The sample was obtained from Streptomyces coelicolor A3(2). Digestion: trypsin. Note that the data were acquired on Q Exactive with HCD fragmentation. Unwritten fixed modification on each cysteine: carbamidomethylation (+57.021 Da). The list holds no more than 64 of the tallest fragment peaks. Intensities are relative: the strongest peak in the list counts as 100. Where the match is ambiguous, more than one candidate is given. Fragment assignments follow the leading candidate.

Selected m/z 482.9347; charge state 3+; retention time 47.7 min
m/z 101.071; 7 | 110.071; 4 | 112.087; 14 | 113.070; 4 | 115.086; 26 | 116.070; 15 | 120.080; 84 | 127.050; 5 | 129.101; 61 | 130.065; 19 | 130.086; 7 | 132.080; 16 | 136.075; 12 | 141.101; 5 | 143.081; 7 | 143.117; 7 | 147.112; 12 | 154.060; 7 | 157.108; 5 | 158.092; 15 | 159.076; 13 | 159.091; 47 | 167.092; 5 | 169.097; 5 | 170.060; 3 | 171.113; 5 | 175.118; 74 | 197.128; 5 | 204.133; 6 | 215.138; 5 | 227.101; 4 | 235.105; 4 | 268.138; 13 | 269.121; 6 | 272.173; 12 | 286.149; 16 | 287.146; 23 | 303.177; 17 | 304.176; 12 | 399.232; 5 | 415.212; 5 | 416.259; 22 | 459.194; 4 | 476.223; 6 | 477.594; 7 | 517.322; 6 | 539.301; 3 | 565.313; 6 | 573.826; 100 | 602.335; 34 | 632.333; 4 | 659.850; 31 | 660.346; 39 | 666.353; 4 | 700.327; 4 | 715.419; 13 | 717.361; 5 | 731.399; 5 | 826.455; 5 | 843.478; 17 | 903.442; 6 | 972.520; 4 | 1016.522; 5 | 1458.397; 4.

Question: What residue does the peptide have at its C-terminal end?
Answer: Arginine [R].

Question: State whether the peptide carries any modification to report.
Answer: No, there is none to report.

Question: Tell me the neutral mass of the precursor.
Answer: It comes to 1445.782 Da, via (m/z − 1.00728) × 3.

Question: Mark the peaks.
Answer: {"101.071": "imm. Q", "112.087": "imm. R-NH3", "120.080": "imm. F", "157.108": "y1-H2O", "158.092": "y1-NH3", "159.091": "imm. W", "169.097": "b2-NH3", "175.118": "y1", "286.149": "y2-NH3", "303.177": "y2", "304.176": "internal FR", "399.232": "y3-NH3", "416.259": "y3", "476.223": "internal GDFR", "565.313": "y8-NH3^2", "573.826": "y8^2", "602.335": "y4", "659.850": "y10^2", "660.346": "y10^2 isotope", "715.419": "y5", "826.455": "y6-NH3", "843.478": "y6"}

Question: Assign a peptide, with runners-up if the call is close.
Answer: KGDFRQLWIQR - 99%